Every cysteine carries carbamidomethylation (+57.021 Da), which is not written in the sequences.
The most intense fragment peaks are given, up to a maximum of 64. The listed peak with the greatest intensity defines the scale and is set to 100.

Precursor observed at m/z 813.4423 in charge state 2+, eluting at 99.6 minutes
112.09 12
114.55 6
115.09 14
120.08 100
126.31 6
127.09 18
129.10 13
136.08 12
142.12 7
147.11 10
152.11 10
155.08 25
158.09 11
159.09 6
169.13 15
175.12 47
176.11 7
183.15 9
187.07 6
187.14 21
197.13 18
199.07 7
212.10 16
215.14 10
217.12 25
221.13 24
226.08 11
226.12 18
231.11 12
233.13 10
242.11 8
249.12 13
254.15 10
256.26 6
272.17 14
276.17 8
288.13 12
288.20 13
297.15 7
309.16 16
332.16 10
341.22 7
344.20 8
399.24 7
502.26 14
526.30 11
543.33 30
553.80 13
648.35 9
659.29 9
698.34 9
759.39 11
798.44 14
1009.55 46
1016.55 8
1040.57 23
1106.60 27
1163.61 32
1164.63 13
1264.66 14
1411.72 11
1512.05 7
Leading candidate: LTFTGPPNTVRPQPT, 99%
Mass error: +7.8 ppm
Matched intensity: 40%
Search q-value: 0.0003
Protein match: Uncharacterized protein (CHLRE_11g477100v5, A0A2K3D8F0)
Observed mass: 1624.870 Da
Residues whose order the peaks leave open: L1-T2, P7-N8, T9-Q13, P14-T15
Interpreted peaks: immonium F at 120.08 | y9 at 1009.55 | y11 at 1163.61 | y10 at 1106.60 | y2 at 217.12 | a2 at 187.14 | b2-H2O at 197.13 | internal PPN at 309.16 | y12 at 1264.66 | y7 at 798.44 | b5-H2O at 502.26 | y10++ at 553.80 | immonium R-NH3 at 112.09 | y13 at 1411.72 | b2 at 215.14 | b3-H2O at 344.20

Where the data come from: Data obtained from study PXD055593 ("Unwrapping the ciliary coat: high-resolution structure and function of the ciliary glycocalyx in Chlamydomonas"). Source species: Chlamydomonas reinhardtii. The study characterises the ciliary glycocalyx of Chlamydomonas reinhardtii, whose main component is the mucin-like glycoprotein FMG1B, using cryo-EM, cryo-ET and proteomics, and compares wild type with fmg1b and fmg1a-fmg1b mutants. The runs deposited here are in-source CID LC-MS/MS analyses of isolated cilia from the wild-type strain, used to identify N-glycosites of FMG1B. Sample conditions: strain: M32; genotype: wild type; material: isolated cilia. The digestion used trypsin. The mass spectrometer used was Q Exactive HF, with HCD as the fragmentation method.